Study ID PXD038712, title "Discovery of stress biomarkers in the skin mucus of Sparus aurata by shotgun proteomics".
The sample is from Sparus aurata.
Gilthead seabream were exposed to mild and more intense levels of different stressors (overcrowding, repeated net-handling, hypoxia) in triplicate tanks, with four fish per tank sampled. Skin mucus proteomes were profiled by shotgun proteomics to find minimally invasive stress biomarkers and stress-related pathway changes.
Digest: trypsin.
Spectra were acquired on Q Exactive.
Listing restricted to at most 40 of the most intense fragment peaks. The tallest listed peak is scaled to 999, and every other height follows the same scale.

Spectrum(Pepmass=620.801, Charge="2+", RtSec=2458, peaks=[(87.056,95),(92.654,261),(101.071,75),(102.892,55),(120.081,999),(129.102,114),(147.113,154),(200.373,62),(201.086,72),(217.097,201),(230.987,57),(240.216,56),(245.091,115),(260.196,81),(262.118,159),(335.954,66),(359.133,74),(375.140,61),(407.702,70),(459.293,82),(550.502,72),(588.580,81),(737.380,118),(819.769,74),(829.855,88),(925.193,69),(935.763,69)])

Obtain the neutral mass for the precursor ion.
From (m/z − 1.00728) × 2 we get 1239.587 Da.

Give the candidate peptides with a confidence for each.
1) FNNQDYAQLK (99%)

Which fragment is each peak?
120.081 imm F
262.118 b2
147.113 y1
737.380 y6
245.091 b2-NH3
129.102 y1-H2O
87.056 imm N
459.293 y4
260.196 y2
101.071 imm Q
359.133 b3-NH3

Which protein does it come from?
Calpain-1 catalytic subunit-like (LOC115594561, A0A671TZG3), residues 29 to 38.

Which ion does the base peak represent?
That's imm F at m/z 120.081, in other words the immonium ion of phenylalanine.

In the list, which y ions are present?
y1, y2, y4 and y6.

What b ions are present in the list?
b2.